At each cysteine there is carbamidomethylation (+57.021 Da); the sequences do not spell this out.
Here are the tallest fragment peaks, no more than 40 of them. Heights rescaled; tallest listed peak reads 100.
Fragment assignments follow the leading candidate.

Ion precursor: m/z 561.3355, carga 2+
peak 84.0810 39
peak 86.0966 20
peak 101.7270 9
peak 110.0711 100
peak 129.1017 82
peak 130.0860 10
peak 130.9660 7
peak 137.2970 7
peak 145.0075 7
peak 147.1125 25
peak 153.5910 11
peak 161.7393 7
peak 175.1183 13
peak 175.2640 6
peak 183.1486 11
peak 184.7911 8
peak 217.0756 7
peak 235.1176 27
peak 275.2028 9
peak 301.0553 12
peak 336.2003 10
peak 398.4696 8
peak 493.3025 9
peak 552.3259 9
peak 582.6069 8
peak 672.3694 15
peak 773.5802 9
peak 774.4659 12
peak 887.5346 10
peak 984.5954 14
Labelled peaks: 147.1125 = y1 +K | 275.2028 = y2 +K | 774.4659 = y7 | 887.5346 = y8 +L | 984.5954 = y9 +P | 235.1176 = b2 +HP | 129.1017 = y1-H2O | 130.0860 = y1-NH3 | 552.3259 = prec-H2O^2 | 84.0810 = Imm-K-NH3 | 86.0966 = Imm-L/I | 110.0711 = Imm-H
Putative peptide: HPLTDIGLKK
Reliability: confident
Modifications: none
Formula: C51H88N14O14
Calculated mass: 1120.6604 Da
Explained intensity: 68%
Backbone bonds with an ion: 5 of 9
Neutral mass: 1120.656 Da

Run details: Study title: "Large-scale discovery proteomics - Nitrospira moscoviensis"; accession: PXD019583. Taxonomy: Nitrospira moscoviensis. Conditions of this sample: run type: fraction series; strain: M-1; genome: NZ_CP011801.1; material: cells; medium: NOB mineral salts medium with nitrite; setting: membrane bioreactor, steady state; extract: soluble protein fraction, high pH reversed-phase fractionated; fraction: high pH fraction 8. Proteins were cut into peptides with trypsin. The mass spectrometer was Q Exactive.